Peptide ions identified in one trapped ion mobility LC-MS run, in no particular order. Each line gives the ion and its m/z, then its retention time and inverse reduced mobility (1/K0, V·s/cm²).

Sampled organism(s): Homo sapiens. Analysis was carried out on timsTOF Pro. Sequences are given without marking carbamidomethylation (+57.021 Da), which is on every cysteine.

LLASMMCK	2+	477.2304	40.3	0.825
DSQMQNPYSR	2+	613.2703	26.9	0.903
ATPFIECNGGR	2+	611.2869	36.0	0.932
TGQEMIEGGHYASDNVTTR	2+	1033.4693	36.4	1.187
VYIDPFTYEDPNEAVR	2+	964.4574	73.3	1.144
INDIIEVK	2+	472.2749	44.3	0.838
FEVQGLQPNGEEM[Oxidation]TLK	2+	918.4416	55.0	1.103
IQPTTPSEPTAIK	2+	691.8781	38.7	0.987
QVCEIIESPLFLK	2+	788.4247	80.3	1.062
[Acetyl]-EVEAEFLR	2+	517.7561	62.5	0.875
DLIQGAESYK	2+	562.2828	44.0	0.892
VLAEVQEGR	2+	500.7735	26.9	0.839
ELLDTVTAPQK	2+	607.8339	45.8	0.917
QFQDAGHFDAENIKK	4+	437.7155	33.6	0.764
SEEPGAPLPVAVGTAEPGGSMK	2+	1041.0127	60.2	1.167
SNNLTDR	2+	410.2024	0.4	0.762
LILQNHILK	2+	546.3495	42.6	0.938
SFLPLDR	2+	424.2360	52.5	0.789
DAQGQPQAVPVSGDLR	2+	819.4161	44.3	1.022
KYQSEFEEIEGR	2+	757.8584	38.1	1.027
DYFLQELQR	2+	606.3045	65.9	0.935
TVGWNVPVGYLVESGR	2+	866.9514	80.4	1.095
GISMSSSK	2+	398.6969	11.0	0.764
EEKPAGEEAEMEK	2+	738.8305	19.1	0.984
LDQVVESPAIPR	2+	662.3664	49.9	0.943
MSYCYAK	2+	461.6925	24.2	0.821
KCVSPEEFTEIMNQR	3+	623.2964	57.0	0.897
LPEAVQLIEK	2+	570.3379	58.3	0.905
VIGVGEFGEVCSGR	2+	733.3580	56.2	1.003
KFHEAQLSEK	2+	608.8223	13.9	0.917
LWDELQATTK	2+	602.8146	50.8	0.925
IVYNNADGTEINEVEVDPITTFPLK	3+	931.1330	88.1	1.001
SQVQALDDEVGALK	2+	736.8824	54.6	1.007
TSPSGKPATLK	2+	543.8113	10.0	0.873
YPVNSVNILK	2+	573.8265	43.8	0.896
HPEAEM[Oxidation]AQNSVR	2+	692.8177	14.6	0.961
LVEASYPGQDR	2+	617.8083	32.4	0.947
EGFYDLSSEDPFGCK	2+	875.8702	73.4	1.065
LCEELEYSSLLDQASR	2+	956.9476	70.5	1.131
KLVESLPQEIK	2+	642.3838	42.0	0.989
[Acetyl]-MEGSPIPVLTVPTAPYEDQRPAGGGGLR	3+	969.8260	89.3	1.017
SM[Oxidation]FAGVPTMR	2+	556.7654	45.3	0.886
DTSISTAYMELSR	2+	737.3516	62.5	1.002
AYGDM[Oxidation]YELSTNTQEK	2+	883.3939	38.6	1.088
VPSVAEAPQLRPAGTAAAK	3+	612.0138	42.3	0.901
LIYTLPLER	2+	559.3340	66.1	0.915
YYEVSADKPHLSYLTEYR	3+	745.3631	53.3	0.961
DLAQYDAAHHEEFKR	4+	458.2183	29.6	0.769